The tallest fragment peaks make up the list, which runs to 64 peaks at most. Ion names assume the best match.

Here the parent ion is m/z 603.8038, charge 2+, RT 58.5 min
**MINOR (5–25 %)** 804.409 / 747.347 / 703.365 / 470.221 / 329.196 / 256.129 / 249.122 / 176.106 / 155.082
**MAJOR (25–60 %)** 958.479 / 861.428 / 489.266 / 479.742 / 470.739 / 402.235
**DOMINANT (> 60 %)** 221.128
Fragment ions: 155.082 (internal PG); 221.128 (a2); 249.122 (b2); 256.129 (internal PGT); 402.235 (y4); 470.221 (internal PGTVD); 470.739 (y10-18^2); 479.742 (y10^2); 489.266 (y5); 703.365 (y7); 804.409 (y8); 861.428 (y9); 958.479 (y10)
Rank 1: TFPGTVDSPGTK, secure
Modified residues: none
Elemental formula: C53H83N13O19
Backbone bonds with an ion: 6 of 11
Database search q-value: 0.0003
Precursor neutral mass: 1205.593 Da
Order taken from the database: T1-F2, V6-D7, P9-K12

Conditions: Digestion was done with trypsin. Instrument for these spectra: Q Exactive.